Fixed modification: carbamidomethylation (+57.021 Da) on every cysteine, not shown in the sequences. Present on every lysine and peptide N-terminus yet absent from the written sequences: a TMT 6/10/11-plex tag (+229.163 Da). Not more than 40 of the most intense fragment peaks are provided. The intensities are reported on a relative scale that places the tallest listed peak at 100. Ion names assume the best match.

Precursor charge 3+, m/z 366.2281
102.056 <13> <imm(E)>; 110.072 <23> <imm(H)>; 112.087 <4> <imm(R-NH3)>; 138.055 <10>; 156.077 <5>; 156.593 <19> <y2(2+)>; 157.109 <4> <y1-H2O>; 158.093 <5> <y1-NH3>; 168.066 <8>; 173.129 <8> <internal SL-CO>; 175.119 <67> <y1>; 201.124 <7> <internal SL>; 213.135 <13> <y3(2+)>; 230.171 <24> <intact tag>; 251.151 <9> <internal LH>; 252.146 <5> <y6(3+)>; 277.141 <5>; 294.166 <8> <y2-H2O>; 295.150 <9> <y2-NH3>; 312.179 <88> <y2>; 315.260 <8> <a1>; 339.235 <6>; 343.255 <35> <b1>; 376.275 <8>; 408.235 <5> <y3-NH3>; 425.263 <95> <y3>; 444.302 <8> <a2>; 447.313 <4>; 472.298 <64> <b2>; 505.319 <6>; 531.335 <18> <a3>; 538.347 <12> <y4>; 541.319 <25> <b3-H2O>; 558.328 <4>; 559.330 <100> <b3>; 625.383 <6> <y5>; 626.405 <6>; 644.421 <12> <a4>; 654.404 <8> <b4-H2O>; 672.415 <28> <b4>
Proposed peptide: LESLLHR (0.65); or LESILHR (0.15); or LESLIHR (0.15)
The sequence fits with Ile and with Leu.

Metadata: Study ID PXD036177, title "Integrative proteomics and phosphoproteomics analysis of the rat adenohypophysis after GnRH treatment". Sample: Rattus norvegicus. Sample conditions: material: adenohypophysis; multiplexed conditions: negative control and GnRH (gonadorelin) treated. Digestion enzyme: trypsin. These are HCD spectra acquired on Q Exactive HF.